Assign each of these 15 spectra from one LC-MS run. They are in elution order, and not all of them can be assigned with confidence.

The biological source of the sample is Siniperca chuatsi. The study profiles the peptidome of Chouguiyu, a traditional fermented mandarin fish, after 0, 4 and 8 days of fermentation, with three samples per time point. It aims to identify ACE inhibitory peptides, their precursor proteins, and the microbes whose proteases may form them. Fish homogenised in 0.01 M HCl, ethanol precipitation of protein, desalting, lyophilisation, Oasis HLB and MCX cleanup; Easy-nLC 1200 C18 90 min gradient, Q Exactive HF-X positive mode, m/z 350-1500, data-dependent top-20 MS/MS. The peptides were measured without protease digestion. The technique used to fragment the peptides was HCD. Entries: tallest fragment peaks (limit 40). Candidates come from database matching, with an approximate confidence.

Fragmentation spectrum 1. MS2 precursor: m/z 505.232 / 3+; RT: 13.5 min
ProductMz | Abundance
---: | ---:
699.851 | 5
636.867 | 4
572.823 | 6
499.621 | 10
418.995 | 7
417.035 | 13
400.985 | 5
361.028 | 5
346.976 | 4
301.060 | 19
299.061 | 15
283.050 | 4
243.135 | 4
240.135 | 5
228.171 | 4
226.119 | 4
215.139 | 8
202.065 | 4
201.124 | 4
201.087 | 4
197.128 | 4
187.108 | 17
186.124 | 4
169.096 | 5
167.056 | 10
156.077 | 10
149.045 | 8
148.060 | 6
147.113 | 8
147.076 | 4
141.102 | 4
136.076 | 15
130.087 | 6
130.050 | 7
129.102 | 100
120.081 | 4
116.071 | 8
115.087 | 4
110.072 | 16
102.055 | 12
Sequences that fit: unknown
Observed mass: 1512.674 Da

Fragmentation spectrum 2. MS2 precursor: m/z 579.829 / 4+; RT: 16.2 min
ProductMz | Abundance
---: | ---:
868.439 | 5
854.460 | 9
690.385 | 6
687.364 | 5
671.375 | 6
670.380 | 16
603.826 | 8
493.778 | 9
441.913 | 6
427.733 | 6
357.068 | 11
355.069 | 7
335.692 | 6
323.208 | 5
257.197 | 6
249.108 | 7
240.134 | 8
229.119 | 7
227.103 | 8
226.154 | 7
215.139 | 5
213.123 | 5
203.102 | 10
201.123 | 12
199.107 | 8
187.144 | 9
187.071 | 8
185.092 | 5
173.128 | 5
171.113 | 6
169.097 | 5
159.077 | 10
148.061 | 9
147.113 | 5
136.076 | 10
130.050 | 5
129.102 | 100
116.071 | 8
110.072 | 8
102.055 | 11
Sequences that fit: no confident match
Observed mass: 2315.287 Da

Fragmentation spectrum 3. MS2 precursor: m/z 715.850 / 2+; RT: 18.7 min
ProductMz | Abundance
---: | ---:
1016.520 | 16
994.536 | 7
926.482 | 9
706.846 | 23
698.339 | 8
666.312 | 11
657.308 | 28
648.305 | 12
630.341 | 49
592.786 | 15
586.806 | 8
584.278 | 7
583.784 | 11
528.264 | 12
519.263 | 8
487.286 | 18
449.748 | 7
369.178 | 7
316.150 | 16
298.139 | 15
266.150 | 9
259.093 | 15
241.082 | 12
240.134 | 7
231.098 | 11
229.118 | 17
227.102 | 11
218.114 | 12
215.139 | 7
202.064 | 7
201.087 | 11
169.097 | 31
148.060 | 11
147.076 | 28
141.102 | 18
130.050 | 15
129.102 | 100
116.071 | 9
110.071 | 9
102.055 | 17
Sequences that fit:
#1 EEFKRHVEEEV | 90%
Formula: C62H95N17O22; Intensity explained: 33%; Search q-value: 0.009; Observed mass: 1429.685 Da; Residues the ladder does not order: F3-V7
Fragment matches: b10++ at 657.308, parent-H2O++ at 706.846, y2-H2O at 229.118, a1 at 102.055, b9++ at 592.786, b2 at 259.093, b8++ at 528.264, b10-H2O++ at 648.305, b2-H2O at 241.082, b9-H2O++ at 583.784, a2 at 231.098, b7 at 926.482, imm. H at 110.071, b8-H2O++ at 519.263, y9++ at 586.806, b9-NH3++ at 584.278

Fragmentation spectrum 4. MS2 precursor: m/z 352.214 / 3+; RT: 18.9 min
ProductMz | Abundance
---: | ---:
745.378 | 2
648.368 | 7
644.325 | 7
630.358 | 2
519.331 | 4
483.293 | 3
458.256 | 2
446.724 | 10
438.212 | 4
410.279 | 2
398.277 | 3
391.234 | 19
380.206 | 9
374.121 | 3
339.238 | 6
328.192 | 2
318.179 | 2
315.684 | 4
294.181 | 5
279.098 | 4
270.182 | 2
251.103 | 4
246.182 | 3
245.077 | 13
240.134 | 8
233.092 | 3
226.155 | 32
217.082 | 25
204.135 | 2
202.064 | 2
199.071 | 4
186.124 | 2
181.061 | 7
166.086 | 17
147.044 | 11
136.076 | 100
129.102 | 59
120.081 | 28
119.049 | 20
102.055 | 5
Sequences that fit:
#1 GKVIPELNGK | 60%
Observed mass: 1053.620 Da
Fragment matches: y1-H2O at 129.102, imm. E at 102.055, b4 at 398.277, b2 at 186.124, y2 at 204.135, y3 at 318.179

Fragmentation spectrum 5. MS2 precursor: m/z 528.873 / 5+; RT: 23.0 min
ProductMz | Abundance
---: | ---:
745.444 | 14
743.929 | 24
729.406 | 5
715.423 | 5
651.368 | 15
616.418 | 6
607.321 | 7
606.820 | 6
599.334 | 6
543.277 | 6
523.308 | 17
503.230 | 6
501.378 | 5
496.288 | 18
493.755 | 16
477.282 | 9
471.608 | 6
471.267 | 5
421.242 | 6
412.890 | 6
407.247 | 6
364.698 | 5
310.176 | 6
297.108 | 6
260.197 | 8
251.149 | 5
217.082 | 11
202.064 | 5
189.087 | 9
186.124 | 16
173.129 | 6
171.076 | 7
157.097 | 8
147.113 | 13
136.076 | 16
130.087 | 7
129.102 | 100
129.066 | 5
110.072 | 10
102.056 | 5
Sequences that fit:
#1 TDTGKTVTVKEEDIHPRNPPKYD | 60%
Observed mass: 2639.329 Da
Fragment matches: imm. Y at 136.076, y8++ at 493.755, b2 at 217.082, imm. H at 110.072, a2 at 189.087, y2 at 297.108, y10+++ at 412.890, imm. E at 102.056

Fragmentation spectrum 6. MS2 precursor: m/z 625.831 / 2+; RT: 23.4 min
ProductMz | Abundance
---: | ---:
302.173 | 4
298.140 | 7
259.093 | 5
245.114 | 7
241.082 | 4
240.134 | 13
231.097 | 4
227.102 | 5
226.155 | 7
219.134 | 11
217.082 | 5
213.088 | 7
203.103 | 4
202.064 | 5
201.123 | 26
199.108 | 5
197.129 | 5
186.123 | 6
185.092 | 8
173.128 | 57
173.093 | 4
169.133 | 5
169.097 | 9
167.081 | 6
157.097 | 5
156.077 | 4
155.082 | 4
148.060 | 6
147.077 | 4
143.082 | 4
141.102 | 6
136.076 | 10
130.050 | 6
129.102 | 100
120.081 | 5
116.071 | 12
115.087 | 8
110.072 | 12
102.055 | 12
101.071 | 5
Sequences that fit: unknown
Observed mass: 1249.647 Da

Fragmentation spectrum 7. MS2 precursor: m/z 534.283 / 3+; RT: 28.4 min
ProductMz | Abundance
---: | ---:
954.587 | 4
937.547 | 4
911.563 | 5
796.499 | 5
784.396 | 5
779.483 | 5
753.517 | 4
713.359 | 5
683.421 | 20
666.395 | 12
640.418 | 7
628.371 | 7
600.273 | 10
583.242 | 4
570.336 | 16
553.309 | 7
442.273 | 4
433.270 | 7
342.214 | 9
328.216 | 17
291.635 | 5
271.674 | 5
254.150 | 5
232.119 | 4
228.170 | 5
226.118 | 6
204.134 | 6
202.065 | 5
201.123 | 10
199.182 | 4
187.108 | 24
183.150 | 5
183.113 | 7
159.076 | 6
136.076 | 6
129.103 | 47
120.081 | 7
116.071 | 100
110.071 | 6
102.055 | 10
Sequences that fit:
#1 QERADIAESQVNKL | 60%
Observed mass: 1599.827 Da
Fragment matches: imm. E at 102.055, b5 at 600.273, b7 at 784.396, b6 at 713.359, b5-H2O++ at 291.635, b5-NH3 at 583.242

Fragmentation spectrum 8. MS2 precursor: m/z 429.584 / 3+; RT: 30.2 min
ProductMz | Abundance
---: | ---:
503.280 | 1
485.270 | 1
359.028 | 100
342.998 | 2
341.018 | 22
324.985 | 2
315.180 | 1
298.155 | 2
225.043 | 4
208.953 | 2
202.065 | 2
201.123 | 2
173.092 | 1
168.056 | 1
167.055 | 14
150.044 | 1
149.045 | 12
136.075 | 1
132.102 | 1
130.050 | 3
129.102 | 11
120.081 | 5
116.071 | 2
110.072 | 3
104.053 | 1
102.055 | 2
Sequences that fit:
#1 KNLEVTVKDLQ | 60%
Observed mass: 1285.730 Da
Fragment matches: y1-NH3 at 130.050, imm. E at 102.055, y4 at 503.280, b4 at 485.270

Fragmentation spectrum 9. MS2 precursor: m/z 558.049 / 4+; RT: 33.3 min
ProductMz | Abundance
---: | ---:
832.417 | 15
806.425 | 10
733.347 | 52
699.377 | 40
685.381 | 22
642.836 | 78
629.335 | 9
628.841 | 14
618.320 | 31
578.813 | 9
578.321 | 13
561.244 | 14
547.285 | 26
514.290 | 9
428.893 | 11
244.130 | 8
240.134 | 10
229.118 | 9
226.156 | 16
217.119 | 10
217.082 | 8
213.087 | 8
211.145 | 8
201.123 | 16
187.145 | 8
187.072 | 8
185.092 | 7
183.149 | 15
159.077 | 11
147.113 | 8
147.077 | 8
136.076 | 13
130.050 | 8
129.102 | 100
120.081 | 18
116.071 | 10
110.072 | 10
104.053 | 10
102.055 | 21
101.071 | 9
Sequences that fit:
#1 TERGRKVAEQELVDASERVG | 90%
Formula: C91H157N31O34; Intensity explained: 49%; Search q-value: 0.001; Observed mass: 2228.167 Da; Residues the ladder does not order: T1-E9, S16-G20
Fragment matches: b11++ at 642.836, y7 at 733.347, b12++ at 699.377, y6 at 618.320, y5 at 547.285, imm. E at 102.055, y8 at 832.417, b10++ at 578.321, int. AS at 159.077, b11+++ at 428.893, b14++ at 806.425, b9++ at 514.290, imm. Q at 101.071, b2-H2O at 213.087, int. DA at 187.072, int. SE at 217.082

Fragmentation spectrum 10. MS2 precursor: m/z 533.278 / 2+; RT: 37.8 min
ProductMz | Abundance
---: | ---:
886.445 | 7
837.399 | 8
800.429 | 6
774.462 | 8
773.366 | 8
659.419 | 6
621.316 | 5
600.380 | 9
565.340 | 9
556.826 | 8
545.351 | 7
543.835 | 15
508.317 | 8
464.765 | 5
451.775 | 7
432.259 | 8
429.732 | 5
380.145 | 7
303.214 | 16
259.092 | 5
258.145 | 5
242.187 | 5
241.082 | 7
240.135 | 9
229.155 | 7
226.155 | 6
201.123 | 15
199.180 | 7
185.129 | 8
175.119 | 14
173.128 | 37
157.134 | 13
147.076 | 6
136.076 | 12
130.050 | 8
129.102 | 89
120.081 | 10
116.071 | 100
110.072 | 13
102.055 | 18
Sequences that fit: no reliable match
Observed mass: 1064.541 Da

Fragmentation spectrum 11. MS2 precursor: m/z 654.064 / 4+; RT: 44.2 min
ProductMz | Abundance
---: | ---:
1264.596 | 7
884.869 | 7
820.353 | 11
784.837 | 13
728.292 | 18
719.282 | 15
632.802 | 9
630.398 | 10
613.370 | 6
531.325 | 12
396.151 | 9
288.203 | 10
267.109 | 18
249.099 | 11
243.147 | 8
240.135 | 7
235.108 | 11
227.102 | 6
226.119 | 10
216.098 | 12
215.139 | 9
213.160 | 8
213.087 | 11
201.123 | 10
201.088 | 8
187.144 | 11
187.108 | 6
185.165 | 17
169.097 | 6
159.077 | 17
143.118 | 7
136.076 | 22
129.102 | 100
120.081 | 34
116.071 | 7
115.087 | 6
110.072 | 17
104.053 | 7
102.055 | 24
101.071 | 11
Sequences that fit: not identified
Observed mass: 2612.227 Da

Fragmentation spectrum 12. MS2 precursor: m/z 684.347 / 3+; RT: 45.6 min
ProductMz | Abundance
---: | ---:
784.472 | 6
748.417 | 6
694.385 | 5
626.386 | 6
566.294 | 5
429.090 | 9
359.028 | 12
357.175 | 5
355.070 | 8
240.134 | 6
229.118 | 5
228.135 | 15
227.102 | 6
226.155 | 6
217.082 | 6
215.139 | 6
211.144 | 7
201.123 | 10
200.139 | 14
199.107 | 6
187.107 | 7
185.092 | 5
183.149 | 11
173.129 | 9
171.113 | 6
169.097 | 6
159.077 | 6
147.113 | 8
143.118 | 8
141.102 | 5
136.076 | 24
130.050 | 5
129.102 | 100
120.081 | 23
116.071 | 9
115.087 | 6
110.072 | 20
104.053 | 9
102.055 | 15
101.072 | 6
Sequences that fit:
#1 GGLENAVKNMDDIKNAYAK | 90%
Formula: C87H143N25O30S; Intensity explained: 48%; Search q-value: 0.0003; Observed mass: 2050.019 Da; Residues the ladder does not order: G1-L3, N5-I13, N15-A18
Fragment matches: y1-H2O at 129.102, imm. Y at 136.076, b3 at 228.135, imm. E at 102.055, a3 at 200.139, y2-NH3 at 201.123, imm. M at 104.053, y1 at 147.113, y6 at 694.385, b4 at 357.175, y5 at 566.294

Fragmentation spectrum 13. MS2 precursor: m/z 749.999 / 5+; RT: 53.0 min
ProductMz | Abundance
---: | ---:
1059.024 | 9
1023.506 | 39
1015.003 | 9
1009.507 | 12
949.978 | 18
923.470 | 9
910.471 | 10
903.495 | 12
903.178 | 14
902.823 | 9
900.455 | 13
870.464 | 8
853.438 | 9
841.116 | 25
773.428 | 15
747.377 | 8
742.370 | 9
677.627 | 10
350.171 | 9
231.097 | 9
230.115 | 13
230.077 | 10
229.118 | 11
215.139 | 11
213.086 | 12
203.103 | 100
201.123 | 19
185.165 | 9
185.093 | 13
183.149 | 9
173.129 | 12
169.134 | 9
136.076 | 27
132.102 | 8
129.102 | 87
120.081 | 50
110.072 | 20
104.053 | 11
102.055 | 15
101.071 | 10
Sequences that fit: unknown
Observed mass: 3744.959 Da

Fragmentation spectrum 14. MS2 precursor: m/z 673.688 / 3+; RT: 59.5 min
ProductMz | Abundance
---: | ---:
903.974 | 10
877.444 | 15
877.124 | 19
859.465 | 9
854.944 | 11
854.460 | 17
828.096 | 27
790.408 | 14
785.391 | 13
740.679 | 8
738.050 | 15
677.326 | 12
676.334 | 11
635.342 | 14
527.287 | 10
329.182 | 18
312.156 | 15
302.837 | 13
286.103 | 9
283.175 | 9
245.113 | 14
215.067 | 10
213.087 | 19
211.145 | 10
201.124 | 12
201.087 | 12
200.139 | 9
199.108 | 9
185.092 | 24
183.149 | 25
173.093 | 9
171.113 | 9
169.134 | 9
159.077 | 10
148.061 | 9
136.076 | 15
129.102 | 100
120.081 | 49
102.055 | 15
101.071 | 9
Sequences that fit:
#1 DPVEEFVKATIISRDGDK | 60%
Observed mass: 2018.042 Da
Fragment matches: y1-H2O at 129.102, imm. F at 120.081, a2 at 185.092, b2 at 213.087, y15++ at 854.460, b3 at 312.156, imm. E at 102.055, y7 at 790.408, y2-NH3 at 245.113, y17+++ at 635.342, y6 at 677.326, y16++ at 903.974

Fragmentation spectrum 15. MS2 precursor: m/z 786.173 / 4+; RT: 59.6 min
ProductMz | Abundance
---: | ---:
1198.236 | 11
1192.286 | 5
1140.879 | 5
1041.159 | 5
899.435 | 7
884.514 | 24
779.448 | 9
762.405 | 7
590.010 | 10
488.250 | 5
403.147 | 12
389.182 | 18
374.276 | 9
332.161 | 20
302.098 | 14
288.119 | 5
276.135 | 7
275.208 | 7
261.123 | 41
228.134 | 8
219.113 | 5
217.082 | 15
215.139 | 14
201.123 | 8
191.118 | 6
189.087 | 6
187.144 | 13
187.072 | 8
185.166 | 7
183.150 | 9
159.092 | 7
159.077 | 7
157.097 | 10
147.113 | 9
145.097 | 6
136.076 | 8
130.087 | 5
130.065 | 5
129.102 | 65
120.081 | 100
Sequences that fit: no confident match
Observed mass: 3140.663 Da